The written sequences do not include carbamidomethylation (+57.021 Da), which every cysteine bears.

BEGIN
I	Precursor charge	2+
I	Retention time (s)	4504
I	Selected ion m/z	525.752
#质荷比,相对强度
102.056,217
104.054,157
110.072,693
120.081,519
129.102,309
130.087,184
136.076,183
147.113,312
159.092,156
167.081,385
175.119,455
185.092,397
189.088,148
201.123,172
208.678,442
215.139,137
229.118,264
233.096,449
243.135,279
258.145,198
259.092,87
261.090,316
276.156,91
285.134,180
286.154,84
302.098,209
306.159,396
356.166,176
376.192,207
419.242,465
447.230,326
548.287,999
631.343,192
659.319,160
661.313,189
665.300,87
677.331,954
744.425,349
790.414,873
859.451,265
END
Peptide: EMLEEIMR
Probability: 99%
Elemental formula: C43H75N11O15S2
Theoretical neutral mass: 1049.4886 Da
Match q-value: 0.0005
Observed mass: 1049.489 Da
Labelled peaks: 175.119 y1, 306.159 y2, 419.242 y3, 548.287 y4, 677.331 y5, 790.414 y6, 261.090 b2, 659.319 y5-H2O, 356.166 b3-H2O, 102.056 a1, 233.096 a2, 215.139 internal-LE-CO, 243.135 internal-LE, 259.092 internal-EE, 104.054 M immonium

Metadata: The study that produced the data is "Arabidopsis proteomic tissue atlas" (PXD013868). The sample was taken from Arabidopsis thaliana. Conditions of this sample: strain: Columbia-0; genotype: wild type. Digestion of the proteins employed trypsin. Instrument and fragmentation method: Q Exactive HF, HCD.